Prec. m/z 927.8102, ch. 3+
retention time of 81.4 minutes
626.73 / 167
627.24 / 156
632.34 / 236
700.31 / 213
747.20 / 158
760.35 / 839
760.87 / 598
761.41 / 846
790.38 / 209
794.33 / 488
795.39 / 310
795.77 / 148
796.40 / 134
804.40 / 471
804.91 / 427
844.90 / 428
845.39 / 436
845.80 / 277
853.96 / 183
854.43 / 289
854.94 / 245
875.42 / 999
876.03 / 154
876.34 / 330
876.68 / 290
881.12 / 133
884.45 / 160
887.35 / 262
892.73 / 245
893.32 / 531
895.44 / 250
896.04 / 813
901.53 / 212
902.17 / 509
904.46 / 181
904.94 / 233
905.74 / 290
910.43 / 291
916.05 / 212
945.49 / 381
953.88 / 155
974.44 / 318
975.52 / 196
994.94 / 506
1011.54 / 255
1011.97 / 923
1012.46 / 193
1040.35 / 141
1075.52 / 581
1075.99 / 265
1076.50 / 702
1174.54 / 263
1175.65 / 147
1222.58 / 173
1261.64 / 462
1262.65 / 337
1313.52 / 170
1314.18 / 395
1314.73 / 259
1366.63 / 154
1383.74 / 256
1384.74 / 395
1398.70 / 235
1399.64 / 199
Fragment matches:
632.34: y6
700.31: y14++
760.35: y8
760.87: b11++
794.33: b4
795.39: b4 iso1
804.40: b12++
854.43: b13++
875.42: y9
892.73: y18++
895.44: b14-H2O++
904.94: b14++
974.44: y10
975.52: y10 iso1
994.94: y20++
1011.97: b16++
1040.35: b17++
1075.52: y11
1075.99: b18++
1174.54: y12
1175.65: y12 iso1
1261.64: y13
1262.65: y13 iso1
1366.63: b10-NH3
1383.74: b10
1398.70: y14
1399.64: y14 iso1
Proposed peptide: (tmtpro)-FNLDFGGNTLHSVTVN(deam)GAPATTSR (good)
PTMs: a TMTpro tag on the N-terminus and deamidation on N16
Calculated mass: 2780.4054 Da
Matched intensity: 47%
Backbone bonds with an ion: 11 of 23
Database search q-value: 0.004
Residues whose order the peaks leave open: F1-D4, F5-G6, G7-L10, P19-R24

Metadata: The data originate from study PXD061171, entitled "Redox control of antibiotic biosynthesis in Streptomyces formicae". Species: Streptomyces formicae. Conditions of this sample: material: whole-cell biomass; medium: SFM agar; time: 5 days growth. Digestion protease: trypsin. The measurements used Orbitrap Eclipse as the mass spectrometer and CID for fragmentation. Fragments were measured at unit resolution, so match them within 0.5 m/z.